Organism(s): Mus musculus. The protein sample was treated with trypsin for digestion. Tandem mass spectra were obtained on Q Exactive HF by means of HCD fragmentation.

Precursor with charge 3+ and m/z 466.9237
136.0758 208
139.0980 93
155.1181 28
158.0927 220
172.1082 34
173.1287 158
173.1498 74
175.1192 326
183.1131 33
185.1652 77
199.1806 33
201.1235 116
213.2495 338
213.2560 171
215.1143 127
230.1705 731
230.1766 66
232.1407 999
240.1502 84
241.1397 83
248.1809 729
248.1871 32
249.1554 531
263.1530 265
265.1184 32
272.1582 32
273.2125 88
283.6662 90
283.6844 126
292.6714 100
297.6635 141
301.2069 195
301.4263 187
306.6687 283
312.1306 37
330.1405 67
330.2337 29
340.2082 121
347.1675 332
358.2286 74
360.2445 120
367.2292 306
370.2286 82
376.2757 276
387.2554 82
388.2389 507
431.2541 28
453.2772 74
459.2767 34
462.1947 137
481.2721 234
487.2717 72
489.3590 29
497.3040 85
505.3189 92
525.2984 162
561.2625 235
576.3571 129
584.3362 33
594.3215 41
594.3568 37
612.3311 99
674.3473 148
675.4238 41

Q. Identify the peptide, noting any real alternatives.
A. {"[+229.1629]-ASHSLLVDDGR": 0.99}

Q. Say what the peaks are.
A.
y2 232.1407
intact tag 230.1705
b2 388.2389
y3 347.1675
y1 175.1192
b4++ 306.6687
b3++ 263.1530
y5 561.2625
y1-NH3 158.0927
b1 301.2069
b3 525.2984
internal-SL-CO 173.1287
y6 674.3473
b4-H2O++ 297.6635
y4 462.1947
y2-NH3 215.1143
a2 360.2445
internal-SL 201.1235
b4 612.3311
a1 273.2125
a3 497.3040
b2-H2O 370.2286
y3-NH3 330.1405
b4-H2O 594.3215
internal-SHS 312.1306
internal-SL-H2O 183.1131
a4 584.3362